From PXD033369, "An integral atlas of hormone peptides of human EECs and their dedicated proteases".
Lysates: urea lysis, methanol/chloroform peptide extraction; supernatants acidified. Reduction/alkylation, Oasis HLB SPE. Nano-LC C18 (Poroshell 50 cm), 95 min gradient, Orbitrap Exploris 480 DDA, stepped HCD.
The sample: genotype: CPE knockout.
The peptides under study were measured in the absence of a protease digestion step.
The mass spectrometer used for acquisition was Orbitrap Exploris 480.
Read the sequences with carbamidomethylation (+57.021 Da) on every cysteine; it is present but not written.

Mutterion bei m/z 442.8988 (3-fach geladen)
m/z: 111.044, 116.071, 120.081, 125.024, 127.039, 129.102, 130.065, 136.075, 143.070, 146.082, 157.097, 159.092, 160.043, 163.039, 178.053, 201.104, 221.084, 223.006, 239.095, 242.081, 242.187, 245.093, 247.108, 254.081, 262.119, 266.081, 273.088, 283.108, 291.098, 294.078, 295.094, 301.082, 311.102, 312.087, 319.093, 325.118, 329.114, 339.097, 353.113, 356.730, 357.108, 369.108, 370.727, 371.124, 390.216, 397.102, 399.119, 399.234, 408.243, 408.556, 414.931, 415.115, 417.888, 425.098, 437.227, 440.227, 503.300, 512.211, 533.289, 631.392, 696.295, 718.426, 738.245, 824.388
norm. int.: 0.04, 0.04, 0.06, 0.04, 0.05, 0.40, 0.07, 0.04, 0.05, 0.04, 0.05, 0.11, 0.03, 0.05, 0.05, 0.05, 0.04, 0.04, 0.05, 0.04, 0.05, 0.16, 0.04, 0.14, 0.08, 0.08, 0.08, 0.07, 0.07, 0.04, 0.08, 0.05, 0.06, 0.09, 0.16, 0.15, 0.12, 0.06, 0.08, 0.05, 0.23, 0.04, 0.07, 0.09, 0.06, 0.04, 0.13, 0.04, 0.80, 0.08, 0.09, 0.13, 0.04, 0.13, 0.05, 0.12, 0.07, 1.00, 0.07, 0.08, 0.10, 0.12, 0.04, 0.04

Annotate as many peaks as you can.
512.211 → b4
408.243 → y7^2
718.426 → y6
159.092 → imm W
696.295 → b6
631.392 → y5
262.119 → y2
503.300 → y4
533.289 → b9^2
390.216 → y3
437.227 → prec-NH3^3
399.234 → y7-H2O^2
824.388 → b7

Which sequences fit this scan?
(pyro)-QERDPSKIKWG (high)